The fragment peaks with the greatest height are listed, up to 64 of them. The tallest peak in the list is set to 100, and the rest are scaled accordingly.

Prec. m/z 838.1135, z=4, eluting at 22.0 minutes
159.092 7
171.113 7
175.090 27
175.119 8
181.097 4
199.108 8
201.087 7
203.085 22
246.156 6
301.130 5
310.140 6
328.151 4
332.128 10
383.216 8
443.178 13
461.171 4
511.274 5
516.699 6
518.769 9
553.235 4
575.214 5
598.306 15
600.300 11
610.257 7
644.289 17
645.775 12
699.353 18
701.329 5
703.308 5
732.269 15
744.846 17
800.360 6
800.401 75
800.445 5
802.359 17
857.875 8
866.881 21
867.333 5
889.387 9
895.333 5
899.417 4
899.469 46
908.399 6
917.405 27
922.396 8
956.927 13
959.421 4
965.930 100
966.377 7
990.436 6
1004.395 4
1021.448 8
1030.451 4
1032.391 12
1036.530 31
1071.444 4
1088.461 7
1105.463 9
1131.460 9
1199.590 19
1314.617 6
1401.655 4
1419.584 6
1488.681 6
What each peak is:
| m/z | ion |
|---|---|
| 159.092 | immonium W |
| 171.113 | PT-28 internal |
| 175.090 | a2 |
| 175.119 | y1 |
| 181.097 | PT-18 internal |
| 199.108 | PT internal |
| 201.087 | AE internal |
| 203.085 | b2 |
| 246.156 | y2 |
| 301.130 | YH internal |
| 310.140 | EPT-18 internal |
| 328.151 | EPT internal |
| 332.128 | b3 |
| 383.216 | y3 |
| 443.178 | PTED internal |
| 461.171 | b4 |
| 511.274 | y4 |
| 518.769 | y9^2 |
| 553.235 | b9^2 |
| 575.214 | b5 |
| 598.306 | y5 |
| 600.300 | y10^2 |
| 610.257 | b10^2 |
| 644.289 | y17^3 |
| 645.775 | b11^2 |
| 699.353 | y6 |
| 701.329 | y12^2 |
| 703.308 | b6 |
| 744.846 | y13^2 |
| 800.401 | y7 |
| 802.359 | y14^2 |
| 857.875 | y15-18^2 |
| 866.881 | y15^2 |
| 889.387 | b7 |
| 899.469 | y8 |
| 908.399 | y16-18^2 |
| 917.405 | y16^2 |
| 956.927 | y17-18^2 |
| 965.930 | y17^2 |
| 966.377 | b17-17^2 |
| 990.436 | b8 |
| 1021.448 | y18-18^2 |
| 1030.451 | y18^2 |
| 1036.530 | y9 |
| 1105.463 | b9 |
| 1199.590 | y10 |
| 1314.617 | y11 |
| 1401.655 | y12 |
| 1419.584 | b12 |
| 1488.681 | y13 |
Top hit: MAEENKWTDNAEPTEDSSDYHVTTSQHAR
Conf.: very strong, 99%
Next best: nothing close
Modified residues: none
Calculated mass: 3348.4225 Da
Mass error: +0.7 ppm
Matched intensity: 88%
Backbone bonds with an ion: 27 of 28
From protein: Translation initiation factor IF-2 (infB, P0A706)
Position in protein: 209-237
Species: Escherichia coli
Order not fixed by the main ion series: M1-A2

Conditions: The specimen is from Escherichia coli. Conditions of this sample: run type: fraction series; strain: K12; material: affinity pull-down eluate from cell lysate; genotype: SPA-tagged nusG; treatment: anti-FLAG pull-down, bait NusG; extract: sulfo-SDA crosslinked tryptic peptides, peptide size exclusion fraction; fraction: SEC fraction 08. Enzymatic digestion was performed using trypsin. Acquisition was done on Orbitrap Fusion Lumos.